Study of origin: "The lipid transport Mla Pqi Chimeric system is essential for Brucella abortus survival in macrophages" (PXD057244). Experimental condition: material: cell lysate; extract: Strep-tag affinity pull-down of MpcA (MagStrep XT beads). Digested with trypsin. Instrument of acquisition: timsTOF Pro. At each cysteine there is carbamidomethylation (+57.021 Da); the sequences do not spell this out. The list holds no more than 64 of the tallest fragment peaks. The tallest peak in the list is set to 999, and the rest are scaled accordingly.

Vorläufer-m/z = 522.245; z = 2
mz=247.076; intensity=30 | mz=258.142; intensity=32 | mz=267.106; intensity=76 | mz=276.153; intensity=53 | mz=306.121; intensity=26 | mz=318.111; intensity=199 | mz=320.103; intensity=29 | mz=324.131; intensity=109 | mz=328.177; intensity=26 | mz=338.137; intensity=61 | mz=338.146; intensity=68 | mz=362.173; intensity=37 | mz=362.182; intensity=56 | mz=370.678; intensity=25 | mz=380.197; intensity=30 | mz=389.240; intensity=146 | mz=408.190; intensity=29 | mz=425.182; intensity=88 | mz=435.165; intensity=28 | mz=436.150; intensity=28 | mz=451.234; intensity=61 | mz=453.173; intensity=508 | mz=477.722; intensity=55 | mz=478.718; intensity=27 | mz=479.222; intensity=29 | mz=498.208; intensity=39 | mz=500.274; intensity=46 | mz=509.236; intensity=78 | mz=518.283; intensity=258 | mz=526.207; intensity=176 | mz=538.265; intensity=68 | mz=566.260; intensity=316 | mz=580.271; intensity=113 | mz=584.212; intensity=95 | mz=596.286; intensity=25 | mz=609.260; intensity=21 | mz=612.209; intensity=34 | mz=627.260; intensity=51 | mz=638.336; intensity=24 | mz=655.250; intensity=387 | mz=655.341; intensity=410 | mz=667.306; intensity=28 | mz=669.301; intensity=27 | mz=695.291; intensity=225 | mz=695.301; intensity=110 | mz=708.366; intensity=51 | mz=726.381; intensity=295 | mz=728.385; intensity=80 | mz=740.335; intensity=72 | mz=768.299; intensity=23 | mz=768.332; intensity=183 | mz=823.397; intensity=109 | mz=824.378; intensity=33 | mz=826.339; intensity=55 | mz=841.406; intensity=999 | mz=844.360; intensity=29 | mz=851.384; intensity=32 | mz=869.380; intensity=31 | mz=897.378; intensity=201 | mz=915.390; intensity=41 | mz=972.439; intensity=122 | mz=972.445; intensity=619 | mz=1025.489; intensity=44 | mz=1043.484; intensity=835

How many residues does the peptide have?
9 residues in total.

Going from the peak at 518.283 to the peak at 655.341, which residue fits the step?
The gap comes to 137.058. The residue that fits is histidine (H), residue mass 137.059.

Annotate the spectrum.
internal MD = 247.076, y2-H2O = 258.142, y2 = 276.153, b3 = 318.111, internal DAH = 324.131, y5 2+ = 328.177, internal AHE = 338.146, y3 = 389.240, internal DAHE = 453.173, y8-H2O 2+ = 477.722, y4-H2O = 500.274, internal HEIE = 509.236, y4 = 518.283, b5 = 526.207, a6 = 627.260, b6 = 655.250, y5 = 655.341, y6-H2O = 708.366, y6 = 726.381, a7 = 740.335, b7 = 768.332, y7-H2O = 823.397, y7-NH3 = 824.378, y7 = 841.406, a8 = 869.380, b8 = 897.378, y8 = 972.445, precursor = 1043.484

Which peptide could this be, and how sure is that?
{"AMDAHEIEK": "secure"}

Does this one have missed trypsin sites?
No, none.